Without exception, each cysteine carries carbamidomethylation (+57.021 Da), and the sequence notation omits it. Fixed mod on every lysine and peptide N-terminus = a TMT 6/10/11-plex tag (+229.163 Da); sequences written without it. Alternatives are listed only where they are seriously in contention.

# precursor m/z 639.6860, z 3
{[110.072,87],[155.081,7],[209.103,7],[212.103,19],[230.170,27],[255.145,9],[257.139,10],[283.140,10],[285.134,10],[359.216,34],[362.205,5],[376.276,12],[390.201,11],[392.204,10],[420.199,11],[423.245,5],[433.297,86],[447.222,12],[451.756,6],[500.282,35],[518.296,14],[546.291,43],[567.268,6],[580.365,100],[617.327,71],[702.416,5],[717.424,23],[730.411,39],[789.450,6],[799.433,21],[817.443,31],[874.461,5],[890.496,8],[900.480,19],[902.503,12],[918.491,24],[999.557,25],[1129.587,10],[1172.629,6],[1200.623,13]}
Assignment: CGVALSTPGGAHFGK
How sure: 99%
Alternative assignments: none
PTMs: only the fixed ones | Molecular formula: C79[13C]8H139N21[15N]2O23S | Calculated monoisotopic mass: 1916.0344 Da | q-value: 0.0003 | Source protein: Scavenger receptor cysteine-rich type 1 protein M130 (Cd163, A0A0G2JVY2) | Protein positions: 627-641 | Measured neutral mass: 1916.036 Da
Labelled peaks: 580.365 = y_3; 110.072 = Imm-H; 433.297 = y_2; 617.327 = b_4; 546.291 = b_3; 730.411 = b_5; 500.282 = y_8^2; 359.216 = y_4^2; 817.443 = b_6; 230.170 = cleaved tag; 999.557 = y_8; 918.491 = b_7; 717.424 = y_4; 799.433 = b_6-18; 212.103 = internal PGG; 900.480 = b_7-18; 518.296 = a_3; 1200.623 = b_11; 447.222 = b_2; 376.276 = y_1; 902.503 = y_7; 420.199 = internal PGGAH; 390.201 = b_1; 257.139 = internal HF-28; 285.134 = internal HF; 283.140 = internal PGGA; 1129.587 = b_10; 890.496 = a_7; 209.103 = internal AH; 155.081 = internal PG; 567.268 = internal PGGAHF; 1172.629 = a_11; 451.756 = y_7^2; 789.450 = a_6; 702.416 = a_5; 362.205 = a_1; 423.245 = y_6^2

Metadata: Sample species: Rattus norvegicus. Thermal proteome profiling is applied to tissues from animals dosed with the histone deacetylase inhibitor panobinostat, and to whole blood, to map proteome-wide thermal stability and organ-specific target and off-target engagement. Samples heated across a temperature range are multiplexed with TMT10 labels, so each run holds several temperature points. Protease: trypsin. Tandem mass spectra were obtained on Q Exactive by means of HCD fragmentation.